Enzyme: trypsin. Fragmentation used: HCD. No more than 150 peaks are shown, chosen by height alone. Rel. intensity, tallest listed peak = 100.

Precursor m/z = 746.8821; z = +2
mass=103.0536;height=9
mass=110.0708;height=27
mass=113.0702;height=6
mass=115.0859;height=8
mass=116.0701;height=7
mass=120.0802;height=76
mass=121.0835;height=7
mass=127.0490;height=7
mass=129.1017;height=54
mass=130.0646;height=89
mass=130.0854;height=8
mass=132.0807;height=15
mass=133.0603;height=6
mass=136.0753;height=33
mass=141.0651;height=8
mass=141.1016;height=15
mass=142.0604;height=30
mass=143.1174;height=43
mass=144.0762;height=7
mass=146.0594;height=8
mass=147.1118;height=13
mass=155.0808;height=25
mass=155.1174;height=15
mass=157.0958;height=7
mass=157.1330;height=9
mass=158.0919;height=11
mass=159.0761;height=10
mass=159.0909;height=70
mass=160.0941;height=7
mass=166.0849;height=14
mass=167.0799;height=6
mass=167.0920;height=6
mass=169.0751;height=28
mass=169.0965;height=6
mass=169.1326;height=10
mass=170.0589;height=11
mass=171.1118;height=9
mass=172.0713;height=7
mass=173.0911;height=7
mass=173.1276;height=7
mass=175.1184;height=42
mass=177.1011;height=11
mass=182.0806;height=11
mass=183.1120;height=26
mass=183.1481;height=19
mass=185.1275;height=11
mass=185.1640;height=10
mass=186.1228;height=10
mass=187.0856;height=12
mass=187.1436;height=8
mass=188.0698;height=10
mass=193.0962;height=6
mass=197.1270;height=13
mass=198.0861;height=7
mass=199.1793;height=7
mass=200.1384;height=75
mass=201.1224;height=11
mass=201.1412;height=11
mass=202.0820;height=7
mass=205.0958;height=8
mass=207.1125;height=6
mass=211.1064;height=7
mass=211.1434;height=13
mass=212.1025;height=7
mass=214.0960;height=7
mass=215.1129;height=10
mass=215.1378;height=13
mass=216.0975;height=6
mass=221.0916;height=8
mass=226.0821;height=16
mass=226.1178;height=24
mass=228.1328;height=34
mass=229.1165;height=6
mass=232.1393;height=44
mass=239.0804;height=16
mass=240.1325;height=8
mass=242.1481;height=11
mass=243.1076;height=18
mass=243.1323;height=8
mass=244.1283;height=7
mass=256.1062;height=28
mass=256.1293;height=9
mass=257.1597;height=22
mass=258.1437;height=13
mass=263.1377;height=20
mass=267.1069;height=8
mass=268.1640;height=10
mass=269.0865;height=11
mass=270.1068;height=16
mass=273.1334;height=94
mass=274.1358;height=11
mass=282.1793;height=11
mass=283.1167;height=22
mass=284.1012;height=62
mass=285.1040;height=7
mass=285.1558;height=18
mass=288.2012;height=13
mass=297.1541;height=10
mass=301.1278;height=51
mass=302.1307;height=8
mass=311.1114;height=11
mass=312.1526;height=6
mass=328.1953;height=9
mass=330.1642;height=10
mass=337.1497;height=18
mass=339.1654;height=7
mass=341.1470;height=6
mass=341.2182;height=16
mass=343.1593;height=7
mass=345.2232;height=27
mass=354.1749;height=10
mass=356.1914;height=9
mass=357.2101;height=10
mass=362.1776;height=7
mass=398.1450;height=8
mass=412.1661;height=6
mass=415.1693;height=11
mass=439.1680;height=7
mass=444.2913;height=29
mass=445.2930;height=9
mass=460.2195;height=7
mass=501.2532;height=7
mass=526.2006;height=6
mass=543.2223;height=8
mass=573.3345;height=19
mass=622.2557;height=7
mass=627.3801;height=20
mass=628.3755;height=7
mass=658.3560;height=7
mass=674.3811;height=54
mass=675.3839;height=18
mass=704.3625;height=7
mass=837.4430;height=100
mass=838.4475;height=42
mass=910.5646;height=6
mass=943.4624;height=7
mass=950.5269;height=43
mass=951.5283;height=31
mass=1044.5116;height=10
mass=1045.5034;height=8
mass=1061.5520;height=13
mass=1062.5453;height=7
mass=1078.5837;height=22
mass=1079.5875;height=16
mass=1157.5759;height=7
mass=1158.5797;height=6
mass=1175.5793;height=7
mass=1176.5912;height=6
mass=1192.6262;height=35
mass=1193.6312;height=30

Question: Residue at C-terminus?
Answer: It is arginine (R).

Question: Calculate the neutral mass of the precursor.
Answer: 1491.750 Da = 2 × (m/z − 1.00728).

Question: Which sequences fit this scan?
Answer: NWNQLYTEVLGR
ID confidence: confident, 99%

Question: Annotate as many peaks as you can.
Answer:
imm Y: 136.0753
y1-NH3: 158.0919
imm W: 159.0909
imm W isotope: 160.0941
y1: 175.1184
y2-NH3: 215.1129
y2: 232.1393
a2: 273.1334
a2 isotope: 274.1358
b2-H2O: 283.1167
b2-NH3: 284.1012
b2-NH3 isotope: 285.1040
b2: 301.1278
b2 isotope: 302.1307
int. TEV-H2O: 312.1526
y3-NH3: 328.1953
int. TEV: 330.1642
y3: 345.2232
int. NQL: 356.1914
b3-NH3: 398.1450
b3: 415.1693
y4: 444.2913
y4 isotope: 445.2930
b4-NH3: 526.2006
y5: 573.3345
y6: 674.3811
y6 isotope: 675.3839
y7: 837.4430
y7 isotope: 838.4475
y8: 950.5269
y8 isotope: 951.5283
y9-NH3: 1061.5520
y9-NH3 isotope: 1062.5453
y9: 1078.5837
y9 isotope: 1079.5875
y10: 1192.6262
y10 isotope: 1193.6312

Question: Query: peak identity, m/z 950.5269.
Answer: The peak at m/z 950.5269 is the ion y8, which here means the last 8 residues (LYTEVLGR), charge 1+.